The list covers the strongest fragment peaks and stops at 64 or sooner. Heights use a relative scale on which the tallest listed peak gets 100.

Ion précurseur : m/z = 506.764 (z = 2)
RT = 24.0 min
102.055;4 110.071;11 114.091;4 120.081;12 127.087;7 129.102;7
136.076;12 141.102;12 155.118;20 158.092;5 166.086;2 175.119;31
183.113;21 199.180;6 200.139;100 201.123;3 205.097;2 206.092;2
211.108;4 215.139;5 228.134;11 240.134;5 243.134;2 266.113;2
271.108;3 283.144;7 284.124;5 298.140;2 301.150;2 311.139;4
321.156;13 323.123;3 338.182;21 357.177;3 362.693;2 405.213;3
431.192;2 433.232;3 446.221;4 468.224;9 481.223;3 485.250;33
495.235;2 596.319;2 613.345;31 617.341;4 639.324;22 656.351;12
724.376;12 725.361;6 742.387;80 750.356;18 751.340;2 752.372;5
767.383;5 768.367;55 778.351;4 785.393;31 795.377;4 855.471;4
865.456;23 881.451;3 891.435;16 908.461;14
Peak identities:
175.119,y1 +R
338.182,y2 +Y
485.250,y3 +F
656.351,y4 +K[+43.0058]
785.393,y5 +E
228.134,b2 +NI
357.177,b3 +E
158.092,y1-17
321.156,y2-17
468.224,y3-17
639.324,y4-17
767.383,y5-18
768.367,y5-17
881.451,y6-17
211.108,b2-17
200.139,a2
215.139,int IE-28
243.134,int IE
283.144,int FY-28
301.150,int EK[+43.0058]
311.139,int FY
102.055,immonium E
120.081,immonium F
136.076,immonium Y
Peptide: NIEK[+43.0058]FYR
Est. probability: 0.80
Competing matches: [+43.0058]-NIEKFYR, 0.05; anything else, 0.15
Protein: Carbonic anhydrase (O3P69_014274, A0AAW0TB33); Protein's organism: Scylla paramamosain; Precursor neutral mass: 1011.513 Da

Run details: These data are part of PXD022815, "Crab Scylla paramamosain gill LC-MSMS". The sample analysed here came from Scylla paramamosain. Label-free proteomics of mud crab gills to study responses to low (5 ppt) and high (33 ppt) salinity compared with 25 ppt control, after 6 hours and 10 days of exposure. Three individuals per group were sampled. For digestion, trypsin was used. Acquisition details: instrument Orbitrap Fusion Lumos, fragmentation HCD.